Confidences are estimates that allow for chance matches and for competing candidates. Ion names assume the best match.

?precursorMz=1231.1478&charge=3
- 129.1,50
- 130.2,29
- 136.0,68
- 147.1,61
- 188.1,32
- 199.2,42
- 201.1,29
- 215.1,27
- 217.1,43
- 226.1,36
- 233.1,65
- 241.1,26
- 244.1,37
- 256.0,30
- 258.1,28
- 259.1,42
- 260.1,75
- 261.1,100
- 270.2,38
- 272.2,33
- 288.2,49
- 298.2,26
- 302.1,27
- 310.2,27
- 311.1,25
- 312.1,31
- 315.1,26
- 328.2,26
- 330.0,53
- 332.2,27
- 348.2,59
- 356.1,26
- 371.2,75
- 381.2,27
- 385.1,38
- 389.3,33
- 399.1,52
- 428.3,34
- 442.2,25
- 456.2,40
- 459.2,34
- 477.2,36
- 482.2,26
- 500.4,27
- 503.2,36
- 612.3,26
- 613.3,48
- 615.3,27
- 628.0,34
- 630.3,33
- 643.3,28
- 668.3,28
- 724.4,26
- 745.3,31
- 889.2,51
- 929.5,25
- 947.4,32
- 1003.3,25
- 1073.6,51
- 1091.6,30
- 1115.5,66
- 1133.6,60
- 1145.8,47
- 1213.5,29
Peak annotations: none
Candidates, best first: unassigned

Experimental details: The sample material stems from Mus musculus. What were the spectra measured on? Orbitrap Fusion Lumos. Fragment tolerance: 0.5 m/z.